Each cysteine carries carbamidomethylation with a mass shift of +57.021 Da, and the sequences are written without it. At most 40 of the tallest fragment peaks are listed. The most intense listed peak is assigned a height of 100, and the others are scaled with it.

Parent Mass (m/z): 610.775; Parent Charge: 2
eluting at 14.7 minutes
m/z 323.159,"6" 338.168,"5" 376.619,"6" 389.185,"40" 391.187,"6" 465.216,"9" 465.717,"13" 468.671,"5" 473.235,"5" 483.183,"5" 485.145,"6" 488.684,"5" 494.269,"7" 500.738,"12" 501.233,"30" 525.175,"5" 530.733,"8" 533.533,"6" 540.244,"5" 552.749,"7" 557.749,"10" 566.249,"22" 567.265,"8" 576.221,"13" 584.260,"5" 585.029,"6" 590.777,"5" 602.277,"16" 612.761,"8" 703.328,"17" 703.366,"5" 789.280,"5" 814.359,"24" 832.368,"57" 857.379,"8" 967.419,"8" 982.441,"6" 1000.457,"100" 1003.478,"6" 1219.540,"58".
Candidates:
  AGKTDETEPAMA [high]
Modified residues: none; Elemental formula: C49H81N13O21S; Calculated mass: 1219.5391 Da; Cleavages seen: 7 of 11; Protein match: ATP-dependent clp protease ATP-binding subunit ClpA (clpA, A0A0H3C9D6); Position in protein: 764-775; Organism: Caulobacter vibrioides; Residues whose order the peaks leave open: A1-D5
Ion assignments: 389.19 = y4 | 465.22 = b9(2+) | 473.24 = b5 | 566.25 = b11(2+) | 602.28 = b6 | 703.33 = b7 | 814.36 = b8-H2O | 832.37 = b8 | 982.44 = b10-H2O | 1000.46 = b10

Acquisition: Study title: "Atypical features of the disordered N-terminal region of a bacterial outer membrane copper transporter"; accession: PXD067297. Sample from Caulobacter vibrioides NA1000. Experimental condition: strain: NA1000; medium: PYE. Digested with trypsin. MS used: timsTOF Pro.